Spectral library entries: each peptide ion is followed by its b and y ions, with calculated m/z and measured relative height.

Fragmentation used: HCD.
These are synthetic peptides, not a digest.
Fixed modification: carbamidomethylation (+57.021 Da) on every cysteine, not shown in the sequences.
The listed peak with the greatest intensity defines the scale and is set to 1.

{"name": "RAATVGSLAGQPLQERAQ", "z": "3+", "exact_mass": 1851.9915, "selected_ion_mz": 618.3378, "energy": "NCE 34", "mz_array": [147.076, 218.114, 228.146, 250.153, 278.664, 299.183, 316.162, 322.180, 372.704, 374.215, 378.722, 400.230, 414.240, 421.230, 442.751, 499.299, 503.257, 506.780, 555.307, 556.320, 631.316, 643.352, 727.392, 744.400, 756.436, 818.450, 827.473, 841.453, 853.968, 884.495, 969.511, 1012.553, 1026.533, 1097.570], "intensity_array": [0.072, 0.018, 0.005, 0.006, 0.014, 0.020, 0.007, 0.051, 0.010, 0.079, 0.056, 0.037, 0.040, 0.237, 0.011, 0.062, 0.125, 0.004, 0.008, 0.099, 0.291, 0.427, 0.011, 0.161, 0.367, 0.018, 0.129, 1.000, 0.004, 0.135, 0.025, 0.165, 0.106, 0.045], "ann": ["y1", "y2", "b2", "b5++", "b6++", "b3", "y5++", "b7++", "y6++", "y3", "b8++", "b4", "b9++", "y7++", "b10++", "b5", "y4", "b11++", "b12++", "b6", "y5", "b7", "y14++", "y6", "b8", "b16++", "b9", "y7", "b17++", "b10", "y8", "b11", "y9", "y10"]}

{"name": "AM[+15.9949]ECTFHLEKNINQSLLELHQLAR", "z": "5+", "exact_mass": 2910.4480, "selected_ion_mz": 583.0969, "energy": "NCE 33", "mz_array": [175.119, 219.080, 246.156, 312.682, 348.122, 359.240, 369.224, 433.746, 487.299, 490.288, 546.830, 590.346, 593.008, 624.358, 636.022, 654.375, 673.716, 711.397, 719.403, 737.442, 767.939, 768.425, 802.108, 824.960, 855.452, 866.484, 889.008, 979.568, 1092.652, 1179.684], "intensity_array": [0.247, 0.253, 0.127, 0.592, 0.060, 0.356, 0.492, 0.198, 1.000, 0.569, 0.254, 0.624, 0.097, 0.762, 0.032, 0.206, 0.096, 0.327, 0.159, 0.380, 0.066, 0.140, 0.047, 0.060, 0.066, 0.405, 0.053, 0.300, 0.079, 0.057], "ann": ["y1", "b2", "y2", "y5++", "b3", "y3", "y6++", "y7++", "y4", "y8++", "y9++", "y10++", "y15+++", "y5", "y16+++", "y11++", "y17+++", "y12++", "y18+++", "y6", "y13++", "y19+++", "y20+++", "y14++", "y21+++", "y7", "y15++", "y8", "y9", "y10"]}

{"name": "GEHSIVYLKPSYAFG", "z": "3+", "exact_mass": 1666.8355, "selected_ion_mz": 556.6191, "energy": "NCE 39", "mz_array": [187.071, 223.108, 324.130, 411.162, 524.246, 606.325, 623.315, 786.378, 899.462], "intensity_array": [0.167, 1.000, 0.558, 0.873, 0.442, 0.131, 0.585, 0.545, 0.338], "ann": ["b2", "y2", "b3", "b4", "b5", "b11++", "b6", "b7", "b8"]}

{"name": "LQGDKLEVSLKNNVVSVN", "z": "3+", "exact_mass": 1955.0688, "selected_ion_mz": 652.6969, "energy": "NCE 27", "mz_array": [133.061, 232.129, 242.150, 299.171, 319.161, 392.714, 414.198, 418.230, 442.248, 485.764, 542.293, 542.306, 655.377, 663.375, 720.396, 769.930, 784.420, 819.465, 857.970, 862.981, 873.479, 883.488, 912.515, 970.520, 1083.604, 1211.699], "intensity_array": [1.000, 0.315, 0.241, 0.024, 0.176, 0.026, 0.037, 0.061, 0.033, 0.022, 0.045, 0.045, 0.069, 0.017, 0.375, 0.574, 0.161, 0.438, 0.059, 0.558, 0.023, 0.319, 0.182, 0.082, 0.176, 0.033], "ann": ["y1", "y2", "b2", "b3", "y3", "b7++", "b4", "y4", "b8++", "b9++", "b5", "b10++", "b6", "b12++", "b13++", "b14++", "b7", "b15++", "y16++", "b16++", "y8", "b8", "b17++", "b9", "b10", "b11"]}

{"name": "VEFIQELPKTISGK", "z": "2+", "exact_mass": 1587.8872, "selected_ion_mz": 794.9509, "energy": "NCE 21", "mz_array": [147.113, 204.134, 229.118, 291.166, 376.187, 404.250, 489.271, 505.298, 550.819, 607.361, 617.329, 633.393, 680.895, 730.446, 745.417, 746.372, 843.530, 859.456, 972.572, 1100.631, 1213.715, 1298.735, 1360.783], "intensity_array": [0.035, 0.115, 0.178, 0.237, 0.447, 0.032, 0.225, 0.097, 0.113, 0.326, 0.126, 0.030, 1.000, 0.890, 0.129, 0.313, 0.367, 0.363, 0.409, 0.557, 0.135, 0.096, 0.035], "ann": ["y1", "y2", "b2", "y3", "b3", "y4", "b4", "y5", "y10++", "y11++", "b5", "y6", "y12++", "y7", "y13++", "b6", "y8", "b7", "y9", "y10", "y11", "b11", "y12"]}

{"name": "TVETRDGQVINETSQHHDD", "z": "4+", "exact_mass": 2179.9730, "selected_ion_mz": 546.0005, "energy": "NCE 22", "mz_array": [134.045, 201.123, 249.072, 294.161, 330.166, 369.644, 386.131, 420.168, 432.193, 444.215, 493.749, 523.190, 584.263, 598.252, 617.945, 644.977, 647.787, 660.960, 671.833, 693.982, 711.816, 738.280, 839.328, 887.422, 968.370, 986.490, 1082.413], "intensity_array": [0.038, 0.135, 0.004, 0.002, 0.007, 0.004, 0.003, 0.008, 0.002, 0.005, 0.007, 0.005, 0.004, 0.030, 0.074, 0.002, 0.016, 1.000, 0.006, 0.058, 0.003, 0.009, 0.005, 0.005, 0.004, 0.003, 0.011], "ann": ["y1", "b2", "y2", "b5++", "b3", "y6++", "y3", "y7++", "y11+++", "b8++", "b9++", "y4", "y15+++", "y10++", "y16+++", "b17+++", "y11++", "y17+++", "b12++", "y18+++", "y12++", "y6", "y7", "b8", "y8", "b9", "y9"]}

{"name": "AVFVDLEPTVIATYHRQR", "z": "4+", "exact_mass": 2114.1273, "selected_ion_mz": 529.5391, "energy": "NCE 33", "mz_array": [171.113, 175.119, 318.181, 447.918, 466.246, 522.789, 572.323, 622.847, 671.373, 735.894, 792.436, 849.950, 899.484], "intensity_array": [0.177, 0.186, 0.078, 0.249, 0.134, 0.289, 0.311, 0.250, 1.000, 0.170, 0.184, 0.286, 0.065], "ann": ["b2", "y1", "b3", "y11+++", "y7++", "y8++", "y9++", "y10++", "y11++", "y12++", "y13++", "y14++", "y15++"]}

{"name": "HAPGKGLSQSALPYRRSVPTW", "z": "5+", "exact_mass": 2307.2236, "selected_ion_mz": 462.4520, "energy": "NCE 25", "mz_array": [205.097, 209.103, 246.140, 274.651, 306.145, 321.838, 331.193, 363.178, 374.709, 387.877, 403.198, 438.738, 482.254, 517.773, 532.785, 574.315, 581.312, 637.854, 661.378, 673.372, 716.888], "intensity_array": [0.059, 0.162, 0.008, 0.003, 0.003, 0.015, 0.031, 0.014, 0.041, 0.008, 0.011, 0.052, 0.070, 0.132, 0.012, 0.006, 1.000, 0.250, 0.004, 0.131, 0.146], "ann": ["y1", "b2", "b5++", "b6++", "y2", "b10+++", "b7++", "b4", "b8++", "y9+++", "y3", "b9++", "b10++", "b11++", "y8++", "b12++", "y9++", "y10++", "b7", "y11++", "y12++"]}

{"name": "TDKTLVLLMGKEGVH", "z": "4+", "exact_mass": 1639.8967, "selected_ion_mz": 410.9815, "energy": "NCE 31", "mz_array": [156.077, 217.082, 253.127, 255.145, 285.156, 290.822, 312.167, 313.666, 345.177, 379.187, 435.729, 441.209, 446.225, 492.271, 541.805, 559.309, 569.304, 626.326, 658.377, 757.366, 771.461, 870.450, 983.534], "intensity_array": [1.000, 0.048, 0.134, 0.047, 0.048, 0.018, 0.172, 0.178, 0.146, 0.530, 0.422, 0.145, 0.188, 0.234, 0.040, 0.394, 0.102, 0.686, 0.235, 0.594, 0.048, 0.106, 0.021], "ann": ["y1", "b2", "y7+++", "y2", "y5++", "y8+++", "y3", "y6++", "b3", "y7++", "y8++", "y4", "b4", "y9++", "y10++", "b5", "y5", "y6", "b6", "y7", "b7", "y8", "y9"]}

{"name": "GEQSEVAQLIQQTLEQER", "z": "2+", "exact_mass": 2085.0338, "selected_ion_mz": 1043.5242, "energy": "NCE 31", "mz_array": [175.119, 187.071, 304.162, 315.130, 402.162, 432.220, 531.205, 561.263, 630.273, 674.347, 701.310, 775.394, 829.369, 903.453, 942.453, 1031.512, 1055.537, 1144.596, 1257.680, 1385.738, 1456.775, 1555.844], "intensity_array": [0.263, 0.244, 0.225, 0.303, 0.120, 0.416, 0.228, 0.229, 0.247, 0.222, 0.159, 0.361, 0.181, 0.411, 0.330, 1.000, 0.161, 0.947, 0.696, 0.712, 0.900, 0.306], "ann": ["y1", "b2", "y2", "b3", "b4", "y3", "b5", "y4", "b6", "y5", "b7", "y6", "b8", "y7", "b9", "y8", "b10", "y9", "y10", "y11", "y12", "y13"]}

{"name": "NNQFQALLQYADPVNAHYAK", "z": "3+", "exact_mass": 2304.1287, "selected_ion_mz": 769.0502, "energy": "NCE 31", "mz_array": [147.113, 218.150, 229.093, 357.152, 381.213, 450.240, 504.220, 507.754, 518.272, 543.272, 589.309, 624.804, 632.279, 703.352, 745.375, 801.917, 802.421, 816.400, 837.436, 899.473, 901.465, 929.484, 974.999, 1014.500, 1057.542, 1085.537, 1248.601, 1376.659, 1489.743, 1602.828], "intensity_array": [0.096, 0.087, 0.209, 0.265, 0.107, 0.376, 0.092, 0.098, 0.181, 0.031, 0.121, 0.038, 0.067, 0.331, 0.026, 0.028, 0.095, 0.153, 0.036, 1.000, 0.138, 0.047, 0.022, 0.396, 0.034, 0.353, 0.343, 0.077, 0.069, 0.022], "ann": ["y1", "y2", "b2", "b3", "y3", "y8++", "b4", "y9++", "y4", "y10++", "y5", "y11++", "b5", "y6", "y13++", "y14++", "y7", "b7", "y15++", "y8", "y16++", "b8", "y17++", "y9", "b9", "y10", "y11", "y12", "y13", "y14"]}